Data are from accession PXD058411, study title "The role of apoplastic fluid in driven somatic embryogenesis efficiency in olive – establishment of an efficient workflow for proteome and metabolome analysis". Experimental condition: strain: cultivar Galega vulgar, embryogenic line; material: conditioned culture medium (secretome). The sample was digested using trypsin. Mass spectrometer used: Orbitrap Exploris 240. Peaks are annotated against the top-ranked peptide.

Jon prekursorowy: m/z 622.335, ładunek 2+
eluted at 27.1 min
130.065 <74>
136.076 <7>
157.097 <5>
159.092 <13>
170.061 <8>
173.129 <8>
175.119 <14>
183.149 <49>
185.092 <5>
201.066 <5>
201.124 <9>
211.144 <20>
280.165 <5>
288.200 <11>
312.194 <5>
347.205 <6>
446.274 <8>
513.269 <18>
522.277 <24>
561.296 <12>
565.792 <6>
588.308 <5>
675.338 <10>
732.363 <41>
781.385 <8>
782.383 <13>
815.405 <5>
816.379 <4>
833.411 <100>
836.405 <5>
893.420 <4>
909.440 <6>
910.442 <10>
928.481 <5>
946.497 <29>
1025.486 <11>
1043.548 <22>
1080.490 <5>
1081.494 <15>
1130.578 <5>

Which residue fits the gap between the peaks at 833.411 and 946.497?
Peak-to-peak difference 113.086; matches leucine or isoleucine (L/I), residue mass 113.084.

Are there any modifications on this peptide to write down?
No reportable modification.

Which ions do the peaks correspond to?
157.10 (int. SP-CO), 173.13 (a2+), 175.12 (y1+), 183.15 (int. PL-CO), 185.09 (int. SP), 201.12 (b2+), 211.14 (int. PL), 280.17 (b3-H2O+), 288.20 (y2+), 312.19 (int. PLT), 513.27 (y10-H2O++), 522.28 (y10++), 565.79 (y11++), 588.31 (y5+), 675.34 (y6+), 732.36 (y7+), 815.41 (y8-H2O+), 816.38 (y8-NH3+), 833.41 (y8+), 928.48 (y9-H2O+), 946.50 (y9+), 1043.55 (y10+), 1130.58 (y11+)

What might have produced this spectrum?
ISPLTGSNGEIR
Confidence: 0.99
Next best: -

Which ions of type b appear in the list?
b2.

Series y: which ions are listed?
y1, y2, y5, y6, y7, y8, y9, y10 and y11.

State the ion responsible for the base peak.
Ion y8+ is the peak at m/z 833.411: the last 8 residues (TGSNGEIR), charge 1+.

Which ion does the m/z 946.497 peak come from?
Ion y9+ is the peak at m/z 946.497: the last 9 residues (LTGSNGEIR), charge 1+.